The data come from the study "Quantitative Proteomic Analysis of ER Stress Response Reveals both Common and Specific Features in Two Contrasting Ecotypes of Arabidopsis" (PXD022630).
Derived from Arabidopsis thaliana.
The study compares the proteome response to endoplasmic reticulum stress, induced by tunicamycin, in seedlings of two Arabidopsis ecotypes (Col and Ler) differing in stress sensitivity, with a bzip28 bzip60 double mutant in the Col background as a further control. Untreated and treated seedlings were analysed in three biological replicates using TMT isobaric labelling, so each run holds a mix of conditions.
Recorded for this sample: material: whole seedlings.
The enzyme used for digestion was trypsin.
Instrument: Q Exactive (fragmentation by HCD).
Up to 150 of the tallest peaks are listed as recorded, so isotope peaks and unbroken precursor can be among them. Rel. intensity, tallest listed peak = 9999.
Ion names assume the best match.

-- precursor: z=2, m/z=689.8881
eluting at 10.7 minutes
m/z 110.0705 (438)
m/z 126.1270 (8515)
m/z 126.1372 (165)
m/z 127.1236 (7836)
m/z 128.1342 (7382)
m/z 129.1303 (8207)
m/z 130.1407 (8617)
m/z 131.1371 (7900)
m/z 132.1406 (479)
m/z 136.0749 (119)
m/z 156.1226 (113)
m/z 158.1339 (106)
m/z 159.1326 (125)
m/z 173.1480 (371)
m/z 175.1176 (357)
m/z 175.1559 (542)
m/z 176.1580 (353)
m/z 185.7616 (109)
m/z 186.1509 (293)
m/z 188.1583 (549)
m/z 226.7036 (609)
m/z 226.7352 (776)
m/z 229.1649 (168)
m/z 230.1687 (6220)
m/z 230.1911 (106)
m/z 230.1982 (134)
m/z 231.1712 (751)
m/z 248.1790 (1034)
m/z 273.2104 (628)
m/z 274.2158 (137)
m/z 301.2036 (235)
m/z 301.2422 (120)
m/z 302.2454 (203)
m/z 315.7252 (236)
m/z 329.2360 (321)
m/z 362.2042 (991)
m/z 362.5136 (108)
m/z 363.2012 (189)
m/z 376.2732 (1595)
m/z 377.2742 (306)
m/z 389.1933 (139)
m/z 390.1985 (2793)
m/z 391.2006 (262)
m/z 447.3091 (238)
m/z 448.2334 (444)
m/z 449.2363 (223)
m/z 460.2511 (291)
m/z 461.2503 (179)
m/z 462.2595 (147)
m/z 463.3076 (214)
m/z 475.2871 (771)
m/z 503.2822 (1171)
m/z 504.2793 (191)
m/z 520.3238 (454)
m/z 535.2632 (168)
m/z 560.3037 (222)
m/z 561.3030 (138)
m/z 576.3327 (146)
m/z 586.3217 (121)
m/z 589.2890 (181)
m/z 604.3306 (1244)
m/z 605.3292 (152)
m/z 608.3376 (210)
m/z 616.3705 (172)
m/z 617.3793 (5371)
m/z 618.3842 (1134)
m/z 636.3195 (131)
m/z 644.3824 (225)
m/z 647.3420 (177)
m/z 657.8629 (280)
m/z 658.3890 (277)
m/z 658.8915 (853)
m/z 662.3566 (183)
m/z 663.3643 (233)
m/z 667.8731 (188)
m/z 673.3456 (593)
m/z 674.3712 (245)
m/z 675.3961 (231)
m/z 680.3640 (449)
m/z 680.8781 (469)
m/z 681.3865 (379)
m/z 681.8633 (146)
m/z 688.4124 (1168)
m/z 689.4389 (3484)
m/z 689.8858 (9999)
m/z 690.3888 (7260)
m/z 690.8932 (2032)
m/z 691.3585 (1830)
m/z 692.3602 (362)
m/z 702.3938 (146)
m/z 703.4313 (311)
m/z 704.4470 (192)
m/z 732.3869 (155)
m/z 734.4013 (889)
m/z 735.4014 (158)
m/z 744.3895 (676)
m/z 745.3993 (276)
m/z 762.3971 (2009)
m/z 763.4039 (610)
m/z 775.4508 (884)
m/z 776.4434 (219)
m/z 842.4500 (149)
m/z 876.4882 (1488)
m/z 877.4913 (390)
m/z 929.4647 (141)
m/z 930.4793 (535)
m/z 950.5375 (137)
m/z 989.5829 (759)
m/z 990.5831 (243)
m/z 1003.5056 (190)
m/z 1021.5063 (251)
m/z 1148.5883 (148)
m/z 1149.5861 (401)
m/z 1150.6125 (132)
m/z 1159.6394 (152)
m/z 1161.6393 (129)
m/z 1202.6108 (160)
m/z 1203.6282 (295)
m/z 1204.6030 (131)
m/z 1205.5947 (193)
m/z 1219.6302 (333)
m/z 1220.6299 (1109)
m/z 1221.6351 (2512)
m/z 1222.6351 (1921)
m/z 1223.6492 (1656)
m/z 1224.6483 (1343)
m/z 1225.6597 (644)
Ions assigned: 376.27 y1+, 463.31 y2+, 520.32 y3+, 617.38 y4+, 775.45 y6+, 876.49 y7+, 989.58 y8+, 390.20 b1+, 503.28 b2+, 604.33 b3+, 762.40 b5+, 1003.51 b8+, 586.32 b3-H2O+, 673.35 b4-H2O+, 744.39 b5-H2O+, 362.20 a1+, 475.29 a2+, 576.33 a3+, 734.40 a5+, 680.88 parent-H2O++, 689.89 parent++, 230.17 cleaved tag, 126.13 reporter ion, 127.12 reporter ion, 128.13 reporter ion, 129.13 reporter ion, 130.14 reporter ion, 131.14 reporter ion, 132.14 reporter ion iso1, 231.17 cleaved tag iso1, 363.20 a1+ iso1, 377.27 y1+ iso1, 391.20 b1+ iso1, 504.28 b2+ iso1, 605.33 b3+ iso1, 618.38 y4+ iso1, 681.39 parent-H2O++ iso1, 690.39 parent++ iso1, 690.89 parent++ iso2, 735.40 a5+ iso1, 745.40 b5-H2O+ iso1, 763.40 b5+ iso1, 776.44 y6+ iso1, 877.49 y7+ iso1, 990.58 y8+ iso1
Candidate peptides:
  (tmt)-C(cam)ITSAPGSK(tmt) (high)
Theoretical neutral mass: 1377.7692 Da | Mass error: -5.5 ppm | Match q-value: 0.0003 | Observed mass: 1377.762 Da